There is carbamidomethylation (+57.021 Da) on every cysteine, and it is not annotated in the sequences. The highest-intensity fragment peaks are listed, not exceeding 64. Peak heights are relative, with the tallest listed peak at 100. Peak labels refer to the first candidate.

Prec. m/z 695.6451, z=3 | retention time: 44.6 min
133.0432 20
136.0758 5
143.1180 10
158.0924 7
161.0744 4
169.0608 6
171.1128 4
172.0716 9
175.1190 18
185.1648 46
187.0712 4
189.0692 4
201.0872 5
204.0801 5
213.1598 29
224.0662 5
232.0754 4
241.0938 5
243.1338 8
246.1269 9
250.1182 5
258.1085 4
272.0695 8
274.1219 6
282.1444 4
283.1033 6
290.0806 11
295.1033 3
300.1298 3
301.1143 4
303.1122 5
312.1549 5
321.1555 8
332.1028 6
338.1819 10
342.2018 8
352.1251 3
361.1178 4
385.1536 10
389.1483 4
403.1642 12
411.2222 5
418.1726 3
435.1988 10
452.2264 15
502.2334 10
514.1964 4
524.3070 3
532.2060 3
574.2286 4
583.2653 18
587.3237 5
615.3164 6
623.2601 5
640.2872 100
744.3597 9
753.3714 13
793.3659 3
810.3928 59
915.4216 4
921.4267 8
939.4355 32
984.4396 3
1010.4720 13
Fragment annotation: 175.1190 -> y1 +R | 338.1819 -> y2 +Y | 452.2264 -> y3 +N | 583.2653 -> y4 +M | 640.2872 -> y5 +G | 753.3714 -> y6 +L | 810.3928 -> y7 +G | 939.4355 -> y8 +E | 1010.4720 -> y9 +A | 213.1598 -> b2 +LV | 342.2018 -> b3 +E | 502.2334 -> b4 +C | 615.3164 -> b5 +L | 744.3597 -> b6 +E | 915.4216 -> b8 +GN | 158.0924 -> y1-NH3 | 321.1555 -> y2-NH3 | 435.1988 -> y3-NH3 | 623.2601 -> y5-NH3 | 793.3659 -> y7-NH3 | 921.4267 -> y8-H2O | 185.1648 -> a2 | 587.3237 -> a5 | 143.1180 -> int(GL-CO) | 161.0744 -> int(GM-CO) | 169.0608 -> int(EG-H2O) | 171.1128 -> int(GL) | 172.0716 -> int(GN) | 187.0712 -> int(EG) | 189.0692 -> int(GM) | 201.0872 -> int(AE) | 204.0801 -> int(CA-CO) | 232.0754 -> int(CA) | 243.1338 -> int(LE) | 246.1269 -> int(CL-CO) | 258.1085 -> int(AEG) | 272.0695 -> int(EC-H2O) | 274.1219 -> int(CL) | 283.1033 -> int(EGN-H2O) | 290.0806 -> int(EC) | 301.1143 -> int(EGN) | 303.1122 -> int(GMN) | 332.1028 -> int(GNC) | 361.1178 -> int(CAE) | 385.1536 -> int(ECL-H2O) | 389.1483 -> int(VEC) | 403.1642 -> int(ECL) | 532.2060 -> int(ECLE) | 133.0432 -> immonium C(cam) | 136.0758 -> immonium Y
Candidate: LVECLEGNCAEGLGMNYR 0.99
Formula: C85H137N25O30S3; Calculated monoisotopic mass: 2083.9125 Da; Cleavages seen: 15 of 17; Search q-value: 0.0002; Observed mass: 2083.913 Da

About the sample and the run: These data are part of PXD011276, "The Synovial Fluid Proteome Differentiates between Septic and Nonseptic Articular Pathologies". The biological source of the sample is Equus caballus. Experimental condition: material: synovial fluid; health: osteochondrosis; extract: ProteoMiner low-abundance protein enrichment, on-bead tryptic digest. The digesting enzyme was trypsin. Instrument for these spectra: Q Exactive.